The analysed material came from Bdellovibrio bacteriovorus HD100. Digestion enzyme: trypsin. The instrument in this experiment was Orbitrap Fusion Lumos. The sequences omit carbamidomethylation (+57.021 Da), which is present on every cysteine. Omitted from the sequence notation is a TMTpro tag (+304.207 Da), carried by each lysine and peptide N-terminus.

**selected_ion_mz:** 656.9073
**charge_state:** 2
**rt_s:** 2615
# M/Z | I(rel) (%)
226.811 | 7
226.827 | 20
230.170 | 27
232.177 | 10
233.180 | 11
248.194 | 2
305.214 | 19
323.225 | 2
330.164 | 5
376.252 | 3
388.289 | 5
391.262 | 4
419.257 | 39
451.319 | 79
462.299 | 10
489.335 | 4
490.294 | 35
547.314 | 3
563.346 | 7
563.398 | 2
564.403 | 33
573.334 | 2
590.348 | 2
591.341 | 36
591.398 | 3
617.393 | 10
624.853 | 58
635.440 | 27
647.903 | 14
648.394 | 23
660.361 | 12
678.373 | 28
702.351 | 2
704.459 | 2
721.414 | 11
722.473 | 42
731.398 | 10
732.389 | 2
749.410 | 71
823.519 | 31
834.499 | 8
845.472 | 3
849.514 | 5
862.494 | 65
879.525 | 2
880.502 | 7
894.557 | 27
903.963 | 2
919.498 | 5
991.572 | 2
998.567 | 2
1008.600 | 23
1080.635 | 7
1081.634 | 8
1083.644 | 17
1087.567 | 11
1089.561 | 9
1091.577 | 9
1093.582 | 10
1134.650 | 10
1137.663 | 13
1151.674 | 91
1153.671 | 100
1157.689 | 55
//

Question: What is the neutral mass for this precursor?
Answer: 1311.800 Da, where the mass equals 2 times (m/z − 1.00728).

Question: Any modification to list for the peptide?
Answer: No modifications to list.

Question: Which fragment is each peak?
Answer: 451.319 = y1, 749.410 = b5, 862.494 = b6, 722.473 = y4, 419.257 = b1, 591.341 = b3, 490.294 = b2, 564.403 = y2, 823.519 = y5, 678.373 = b4, 894.557 = y6, 635.440 = y3, 648.394 = precursor-NH3^2, 305.214 = tag ion, 647.903 = precursor-H2O^2, 660.361 = b4-H2O, 721.414 = a5, 731.398 = b5-H2O, 462.299 = a2, 834.499 = a6, 563.346 = a3, 391.262 = a1, 845.472 = b6-NH3, 573.334 = b3-H2O, 732.389 = b5-NH3, 704.459 = y4-H2O

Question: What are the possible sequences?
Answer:
- NATSAIK (confidence 99%)

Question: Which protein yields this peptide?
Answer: histidine kinase (cheA, Q6MHS1), residues 259 to 265.

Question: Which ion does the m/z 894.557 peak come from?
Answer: What appears at m/z 894.557 is y6, namely the last 6 residues (ATSAIK), charge 1+.